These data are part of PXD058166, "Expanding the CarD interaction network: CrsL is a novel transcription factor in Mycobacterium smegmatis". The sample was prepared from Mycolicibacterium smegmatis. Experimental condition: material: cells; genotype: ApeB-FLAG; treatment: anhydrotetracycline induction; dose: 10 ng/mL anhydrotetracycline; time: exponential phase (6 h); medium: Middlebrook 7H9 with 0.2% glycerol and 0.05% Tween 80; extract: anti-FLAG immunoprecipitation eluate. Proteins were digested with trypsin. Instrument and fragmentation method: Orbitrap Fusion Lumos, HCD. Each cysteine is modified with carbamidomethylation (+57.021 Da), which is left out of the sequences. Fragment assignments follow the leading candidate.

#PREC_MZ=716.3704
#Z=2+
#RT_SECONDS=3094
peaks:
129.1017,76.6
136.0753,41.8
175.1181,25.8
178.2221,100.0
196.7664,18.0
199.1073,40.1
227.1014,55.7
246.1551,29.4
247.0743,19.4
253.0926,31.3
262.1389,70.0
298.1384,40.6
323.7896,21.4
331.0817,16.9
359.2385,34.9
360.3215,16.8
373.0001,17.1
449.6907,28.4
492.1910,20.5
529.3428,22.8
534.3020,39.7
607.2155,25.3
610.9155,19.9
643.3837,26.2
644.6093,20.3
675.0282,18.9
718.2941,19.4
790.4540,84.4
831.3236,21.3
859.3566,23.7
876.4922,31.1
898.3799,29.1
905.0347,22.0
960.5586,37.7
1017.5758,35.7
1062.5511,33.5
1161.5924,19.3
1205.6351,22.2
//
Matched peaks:
* 175.1181 = y1
* 246.1551 = y2
* 359.2385 = y3
* 529.3428 = y5
* 643.3837 = y6
* 790.4540 = y7
* 960.5586 = y9
* 1017.5758 = y10
What it could be: {"GAGGGDGGLFNGILAR": "secure, 99%"}
Mods: none | Molecular formula: C61H98N20O20 | Theoretical neutral mass: 1430.7266 Da | Mass error: -0.3 ppm | Matched intensity: 24% | Cleavages seen: 8 of 15 | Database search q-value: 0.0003 | Species: Mycolicibacterium smegmatis | Measured neutral mass: 1430.726 Da